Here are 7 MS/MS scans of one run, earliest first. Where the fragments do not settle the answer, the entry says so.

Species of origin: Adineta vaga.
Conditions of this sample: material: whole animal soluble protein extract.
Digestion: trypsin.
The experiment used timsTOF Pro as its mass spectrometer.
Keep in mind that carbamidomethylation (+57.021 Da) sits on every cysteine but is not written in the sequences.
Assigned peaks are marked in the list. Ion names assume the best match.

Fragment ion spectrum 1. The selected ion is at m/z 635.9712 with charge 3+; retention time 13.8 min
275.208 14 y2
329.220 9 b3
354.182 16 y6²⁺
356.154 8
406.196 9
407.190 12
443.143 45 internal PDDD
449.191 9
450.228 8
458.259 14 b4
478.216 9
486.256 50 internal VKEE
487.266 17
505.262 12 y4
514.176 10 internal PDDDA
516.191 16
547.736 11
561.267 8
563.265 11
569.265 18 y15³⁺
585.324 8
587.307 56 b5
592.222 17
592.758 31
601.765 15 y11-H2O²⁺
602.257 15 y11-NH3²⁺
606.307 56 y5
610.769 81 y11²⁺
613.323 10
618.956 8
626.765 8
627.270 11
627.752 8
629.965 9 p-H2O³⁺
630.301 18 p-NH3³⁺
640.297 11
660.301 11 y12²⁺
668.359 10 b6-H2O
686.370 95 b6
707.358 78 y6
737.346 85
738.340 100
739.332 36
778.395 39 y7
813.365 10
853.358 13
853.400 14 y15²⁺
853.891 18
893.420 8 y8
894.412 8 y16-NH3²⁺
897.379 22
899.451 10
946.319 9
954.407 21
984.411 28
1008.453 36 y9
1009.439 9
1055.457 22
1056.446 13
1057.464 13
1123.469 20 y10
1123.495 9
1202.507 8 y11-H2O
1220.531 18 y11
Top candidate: TVKEEVPDDDATTDDKK
Posterior probability: 0.99
Other contenders: none found
Likely interfering peptide: NTTTDPYDTDK (2+, m/z 635.78): y4 478.216, y7 853.358, y8 954.407, y9 1055.457

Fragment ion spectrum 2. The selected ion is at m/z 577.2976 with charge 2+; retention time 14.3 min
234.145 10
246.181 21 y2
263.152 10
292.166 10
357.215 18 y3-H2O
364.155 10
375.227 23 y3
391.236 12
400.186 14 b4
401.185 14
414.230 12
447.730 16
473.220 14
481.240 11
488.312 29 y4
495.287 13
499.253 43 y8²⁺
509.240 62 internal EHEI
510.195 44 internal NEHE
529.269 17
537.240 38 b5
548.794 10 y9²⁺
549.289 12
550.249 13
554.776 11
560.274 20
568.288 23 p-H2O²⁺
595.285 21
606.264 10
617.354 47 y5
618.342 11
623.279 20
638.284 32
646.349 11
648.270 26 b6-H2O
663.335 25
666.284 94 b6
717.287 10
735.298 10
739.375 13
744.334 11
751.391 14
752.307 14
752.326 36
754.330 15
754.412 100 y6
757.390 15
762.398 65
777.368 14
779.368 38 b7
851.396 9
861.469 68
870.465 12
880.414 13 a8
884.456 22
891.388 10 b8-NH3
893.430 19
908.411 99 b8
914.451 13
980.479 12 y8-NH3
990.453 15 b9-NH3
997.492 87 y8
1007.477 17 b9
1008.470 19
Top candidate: GVNEHEIEVK
Posterior probability: 0.99
Other contenders: none found
Likely interfering peptide: YKVVLNSDSK (2+, m/z 576.82): y2 234.145, b2 292.166, b3 391.236, y5 550.249, y6 663.335, y7 762.398, y8 861.469

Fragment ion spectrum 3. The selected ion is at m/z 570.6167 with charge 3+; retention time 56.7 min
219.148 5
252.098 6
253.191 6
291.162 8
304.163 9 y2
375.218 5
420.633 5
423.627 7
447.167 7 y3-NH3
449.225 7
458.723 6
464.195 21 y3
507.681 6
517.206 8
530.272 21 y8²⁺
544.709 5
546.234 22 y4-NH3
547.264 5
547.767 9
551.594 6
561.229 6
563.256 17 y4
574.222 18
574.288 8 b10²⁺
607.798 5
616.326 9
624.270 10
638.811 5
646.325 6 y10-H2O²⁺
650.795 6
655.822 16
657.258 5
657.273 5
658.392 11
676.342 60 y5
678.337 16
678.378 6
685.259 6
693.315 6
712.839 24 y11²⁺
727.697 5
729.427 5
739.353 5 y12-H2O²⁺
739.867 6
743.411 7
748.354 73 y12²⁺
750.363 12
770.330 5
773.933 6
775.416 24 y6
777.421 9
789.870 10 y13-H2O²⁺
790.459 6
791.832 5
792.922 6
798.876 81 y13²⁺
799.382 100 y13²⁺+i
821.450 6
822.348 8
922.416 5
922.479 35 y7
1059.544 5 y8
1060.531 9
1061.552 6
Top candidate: ITADYSHFVLVCER
Posterior probability: 0.99
Other contenders: none found

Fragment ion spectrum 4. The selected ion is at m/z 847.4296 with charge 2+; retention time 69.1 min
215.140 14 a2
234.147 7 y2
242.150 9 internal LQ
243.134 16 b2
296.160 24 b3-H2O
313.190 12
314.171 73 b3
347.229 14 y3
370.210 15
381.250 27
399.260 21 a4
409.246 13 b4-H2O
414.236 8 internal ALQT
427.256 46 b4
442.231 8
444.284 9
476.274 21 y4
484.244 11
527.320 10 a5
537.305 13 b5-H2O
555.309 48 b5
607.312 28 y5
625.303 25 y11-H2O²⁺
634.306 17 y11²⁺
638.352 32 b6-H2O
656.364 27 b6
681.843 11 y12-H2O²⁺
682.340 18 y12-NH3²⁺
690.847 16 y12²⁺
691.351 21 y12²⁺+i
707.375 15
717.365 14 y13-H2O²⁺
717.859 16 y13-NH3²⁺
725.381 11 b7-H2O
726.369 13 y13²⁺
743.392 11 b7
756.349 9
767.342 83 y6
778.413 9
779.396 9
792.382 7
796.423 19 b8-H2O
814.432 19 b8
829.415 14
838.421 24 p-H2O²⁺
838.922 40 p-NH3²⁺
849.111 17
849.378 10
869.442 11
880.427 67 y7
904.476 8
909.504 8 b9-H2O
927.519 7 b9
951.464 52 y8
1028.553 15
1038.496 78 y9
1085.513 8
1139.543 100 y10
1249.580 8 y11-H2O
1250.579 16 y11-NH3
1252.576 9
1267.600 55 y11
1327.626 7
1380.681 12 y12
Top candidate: ELALQTSAICMEISK
Posterior probability: 0.50
Other contenders: ELALQTSAICMELSK (0.50)
Mass alone cannot separate the I and L versions.

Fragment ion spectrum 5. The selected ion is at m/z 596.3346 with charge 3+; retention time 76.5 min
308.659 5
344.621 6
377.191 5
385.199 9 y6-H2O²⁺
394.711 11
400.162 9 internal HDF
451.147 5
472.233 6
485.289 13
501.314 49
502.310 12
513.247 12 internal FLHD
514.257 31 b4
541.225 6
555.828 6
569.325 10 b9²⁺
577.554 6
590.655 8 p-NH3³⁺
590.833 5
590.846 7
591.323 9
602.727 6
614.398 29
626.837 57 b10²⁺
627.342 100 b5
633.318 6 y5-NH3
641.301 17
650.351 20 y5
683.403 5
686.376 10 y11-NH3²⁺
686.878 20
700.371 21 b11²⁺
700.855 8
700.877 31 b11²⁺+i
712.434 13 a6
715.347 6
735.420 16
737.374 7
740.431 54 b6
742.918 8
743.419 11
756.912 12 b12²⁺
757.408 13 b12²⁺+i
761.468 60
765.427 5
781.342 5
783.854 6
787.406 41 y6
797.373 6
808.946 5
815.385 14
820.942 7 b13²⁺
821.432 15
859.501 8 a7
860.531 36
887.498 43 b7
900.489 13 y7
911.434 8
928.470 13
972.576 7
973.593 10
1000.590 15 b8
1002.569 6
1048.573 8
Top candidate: LREDLLFLHDFLQK
Posterior probability: 0.99
Other contenders: none found

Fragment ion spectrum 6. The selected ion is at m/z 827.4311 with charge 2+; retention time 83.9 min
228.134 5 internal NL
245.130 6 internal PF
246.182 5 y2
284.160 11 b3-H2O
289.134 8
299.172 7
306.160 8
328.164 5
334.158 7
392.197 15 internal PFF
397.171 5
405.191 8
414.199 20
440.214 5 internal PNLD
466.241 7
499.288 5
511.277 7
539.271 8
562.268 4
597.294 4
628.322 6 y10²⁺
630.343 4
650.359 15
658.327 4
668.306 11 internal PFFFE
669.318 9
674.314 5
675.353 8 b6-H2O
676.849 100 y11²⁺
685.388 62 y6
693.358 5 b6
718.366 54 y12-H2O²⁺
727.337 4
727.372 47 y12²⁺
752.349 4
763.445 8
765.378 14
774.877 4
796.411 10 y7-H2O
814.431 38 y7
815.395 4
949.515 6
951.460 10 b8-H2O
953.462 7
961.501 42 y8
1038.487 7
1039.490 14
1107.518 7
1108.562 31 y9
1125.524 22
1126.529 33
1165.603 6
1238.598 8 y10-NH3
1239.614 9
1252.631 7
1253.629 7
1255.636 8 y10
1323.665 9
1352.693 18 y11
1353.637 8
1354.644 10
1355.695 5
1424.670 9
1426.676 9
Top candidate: ISTPFFFEPNLDVK
Posterior probability: 0.99
Other contenders: none found

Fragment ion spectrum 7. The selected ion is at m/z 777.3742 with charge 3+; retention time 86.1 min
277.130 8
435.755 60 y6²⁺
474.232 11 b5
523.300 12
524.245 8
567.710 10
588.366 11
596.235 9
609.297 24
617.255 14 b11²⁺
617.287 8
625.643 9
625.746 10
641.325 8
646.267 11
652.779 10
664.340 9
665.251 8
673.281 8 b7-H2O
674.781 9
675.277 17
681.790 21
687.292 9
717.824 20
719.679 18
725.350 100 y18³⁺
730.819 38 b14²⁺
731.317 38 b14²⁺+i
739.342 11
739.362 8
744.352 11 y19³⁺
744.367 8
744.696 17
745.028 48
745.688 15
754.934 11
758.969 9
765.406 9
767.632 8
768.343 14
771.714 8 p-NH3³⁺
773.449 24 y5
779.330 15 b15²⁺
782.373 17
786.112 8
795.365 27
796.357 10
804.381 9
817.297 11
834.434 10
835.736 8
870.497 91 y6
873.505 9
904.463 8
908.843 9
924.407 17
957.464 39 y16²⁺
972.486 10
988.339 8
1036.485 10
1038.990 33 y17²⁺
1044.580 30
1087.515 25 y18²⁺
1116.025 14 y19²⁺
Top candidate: VGPYGCGEHEFGGLPWWLLR
Posterior probability: 0.90
Other contenders: none found